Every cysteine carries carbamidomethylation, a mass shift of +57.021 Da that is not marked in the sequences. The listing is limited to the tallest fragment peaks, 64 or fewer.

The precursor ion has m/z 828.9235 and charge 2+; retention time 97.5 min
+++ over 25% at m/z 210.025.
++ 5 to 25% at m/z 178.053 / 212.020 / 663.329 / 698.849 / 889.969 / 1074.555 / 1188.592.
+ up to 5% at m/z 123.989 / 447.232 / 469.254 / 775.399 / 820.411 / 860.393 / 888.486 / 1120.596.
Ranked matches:
1. FLAHNGEINTITGNR (0.99)
Mods: none; Molecular formula: C71H113N23O23; Intensity explained: 31%; Bond coverage: 7 of 14; Protein match: Glutamate synthase [NADPH] large chain (gltB, Q88CV4); Measured neutral mass: 1655.832 Da
Ion assignments: y4 447.232; y7 775.399; y8 888.486; y10 1074.555; y11 1188.592; y12++ 663.329; y13++ 698.849; b4 469.254; precursor-NH3++ 820.411

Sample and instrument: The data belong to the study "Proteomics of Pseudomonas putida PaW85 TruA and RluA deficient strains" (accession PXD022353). The sample was obtained from Pseudomonas putida KT2440. Sample conditions: strain: PaW85 (KT2440 isogenic); material: whole cells; genotype: rluA deletion; medium: M9 glucose + casamino acids; time: mid-log phase. enzyme=trypsin. The experiment used LTQ Orbitrap XL as its mass spectrometer.